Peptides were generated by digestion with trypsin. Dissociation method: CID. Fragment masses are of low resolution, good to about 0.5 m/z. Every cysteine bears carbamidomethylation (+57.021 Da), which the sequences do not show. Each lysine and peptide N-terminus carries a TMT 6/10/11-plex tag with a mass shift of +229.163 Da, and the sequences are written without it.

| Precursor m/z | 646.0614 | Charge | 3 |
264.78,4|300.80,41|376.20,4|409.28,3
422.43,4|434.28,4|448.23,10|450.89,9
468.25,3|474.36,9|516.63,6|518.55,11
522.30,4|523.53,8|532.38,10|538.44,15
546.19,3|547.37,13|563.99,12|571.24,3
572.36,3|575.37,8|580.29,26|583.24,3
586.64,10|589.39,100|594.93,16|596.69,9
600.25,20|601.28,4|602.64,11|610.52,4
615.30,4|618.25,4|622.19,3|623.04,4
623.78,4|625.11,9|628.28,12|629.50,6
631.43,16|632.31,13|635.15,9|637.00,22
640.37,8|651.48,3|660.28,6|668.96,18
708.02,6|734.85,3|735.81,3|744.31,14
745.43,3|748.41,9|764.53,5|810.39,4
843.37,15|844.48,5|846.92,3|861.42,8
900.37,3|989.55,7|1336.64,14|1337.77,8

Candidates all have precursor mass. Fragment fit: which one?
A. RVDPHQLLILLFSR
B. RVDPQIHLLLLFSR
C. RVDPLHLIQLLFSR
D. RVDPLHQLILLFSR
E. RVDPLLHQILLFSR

Answer: D (RVDPLHQLILLFSR). Matched b and y ions per candidate: 14 for A, 14 for B, 14 for C, 18 for D and 14 for E.

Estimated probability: 99%
What each peak is: 409.28 (y3), 522.30 (y4), 635.15 (y5), 748.41 (y6), 861.42 (y7), 989.55 (y8), 563.99 (y9^2+), 1336.64 (y11), 668.96 (y11^2+), 600.25 (b3), 300.80 (b3^2+), 810.39 (b5), 474.36 (b6^2+), 538.44 (b7^2+), 594.93 (b8^2+), 651.48 (b9^2+), 708.02 (b10^2+), 764.53 (b11^2+), 618.25 (y5-NH3), 468.25 (b2-NH3), 583.24 (b3-NH3), 601.28 (b3 isotope), 1337.77 (y11 isotope)